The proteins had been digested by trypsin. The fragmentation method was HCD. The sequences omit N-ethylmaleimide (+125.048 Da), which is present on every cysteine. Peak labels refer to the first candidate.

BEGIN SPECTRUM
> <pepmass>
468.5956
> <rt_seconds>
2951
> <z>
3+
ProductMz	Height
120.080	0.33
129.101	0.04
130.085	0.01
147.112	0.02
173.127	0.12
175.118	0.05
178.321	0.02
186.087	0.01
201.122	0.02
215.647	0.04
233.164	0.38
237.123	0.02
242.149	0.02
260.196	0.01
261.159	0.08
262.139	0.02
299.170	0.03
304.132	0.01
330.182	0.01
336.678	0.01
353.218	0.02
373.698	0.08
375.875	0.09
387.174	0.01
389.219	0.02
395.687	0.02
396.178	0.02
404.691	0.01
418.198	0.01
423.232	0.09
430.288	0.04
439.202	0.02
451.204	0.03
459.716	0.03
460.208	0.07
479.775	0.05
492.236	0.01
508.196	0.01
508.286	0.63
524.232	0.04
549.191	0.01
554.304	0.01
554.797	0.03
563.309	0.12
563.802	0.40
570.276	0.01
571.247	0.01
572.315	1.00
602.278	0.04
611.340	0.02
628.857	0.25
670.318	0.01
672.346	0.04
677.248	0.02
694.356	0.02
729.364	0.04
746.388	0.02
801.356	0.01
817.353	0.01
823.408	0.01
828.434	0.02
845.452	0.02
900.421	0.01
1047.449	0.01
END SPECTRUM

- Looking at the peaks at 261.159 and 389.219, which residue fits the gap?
  The two peaks differ by 128.060; this matches glutamine (Q), residue mass 128.059.

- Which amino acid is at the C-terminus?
  Arginine, R.

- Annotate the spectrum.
  175.118 y1 +R
430.288 y3 +VR
215.647 y3²⁺
330.182 y5²⁺ +ND
746.388 y6 +S
373.698 y6²⁺
845.452 y7 +V
423.232 y7²⁺
479.775 y8²⁺ +L
508.286 y9²⁺ +G
572.315 y10²⁺ +Q
628.857 y11²⁺ +L
261.159 b2 +FL
389.219 b3 +Q
729.364 y6-NH3
828.434 y7-NH3
563.309 y10-H2O²⁺
563.802 y10-NH3²⁺
233.164 a2
186.087 int QG
242.149 int LQ
299.170 int LQG
120.080 immonium F

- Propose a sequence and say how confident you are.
  1. FLQGLVSNDVRR - 0.99
Probably mixed in: SLGVM[+15.9949]VMVHGDDK (3+, m/z 468.56): y1 147.112, b2 201.122, y2 262.139, y5 571.247, y6 670.318, y7 801.356, y8 900.421